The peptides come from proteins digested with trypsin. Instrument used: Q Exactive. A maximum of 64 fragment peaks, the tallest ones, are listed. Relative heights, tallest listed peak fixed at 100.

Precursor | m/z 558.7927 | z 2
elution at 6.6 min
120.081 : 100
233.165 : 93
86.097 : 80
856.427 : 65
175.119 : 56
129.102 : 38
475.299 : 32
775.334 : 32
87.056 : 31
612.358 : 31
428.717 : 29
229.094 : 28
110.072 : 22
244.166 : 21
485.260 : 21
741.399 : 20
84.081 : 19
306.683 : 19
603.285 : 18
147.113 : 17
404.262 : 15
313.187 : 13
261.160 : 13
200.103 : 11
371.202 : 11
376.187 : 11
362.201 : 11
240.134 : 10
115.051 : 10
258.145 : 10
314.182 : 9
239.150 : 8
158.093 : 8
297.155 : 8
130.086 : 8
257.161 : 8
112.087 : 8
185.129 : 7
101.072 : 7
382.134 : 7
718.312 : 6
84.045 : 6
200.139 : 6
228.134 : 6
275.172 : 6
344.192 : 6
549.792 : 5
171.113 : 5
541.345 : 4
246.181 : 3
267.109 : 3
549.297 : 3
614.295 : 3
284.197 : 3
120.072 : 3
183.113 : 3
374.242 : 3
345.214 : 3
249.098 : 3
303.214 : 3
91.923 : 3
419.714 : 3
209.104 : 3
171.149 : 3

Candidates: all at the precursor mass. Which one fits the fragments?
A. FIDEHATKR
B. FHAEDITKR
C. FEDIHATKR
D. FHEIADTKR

A, that is, FIDEHATKR. How many b and y ions does each candidate match? 13 for A, 4 for B, 7 for C and 4 for D.

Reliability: 99%
Identified fragments:
120.081	imm(F)
233.165	a2+
86.097	imm(L/I)
856.427	y7+
175.119	y1+
475.299	y4+
612.358	y5+
428.717	y7++
110.072	imm(H)
485.260	y8++
741.399	y6+
84.081	imm(K-NH3)
306.683	y5++
404.262	y3+
261.160	b2+
371.202	y6++
376.187	b3+
362.201	y6-H2O++
158.093	y1-NH3+
112.087	imm(R-NH3)
382.134	DEH internal
84.045	imm(E-H2O)
549.792	precursor-H2O++
267.109	EH internal
249.098	EH-H2O internal
303.214	y2+
419.714	y7-H2O++
209.104	HA internal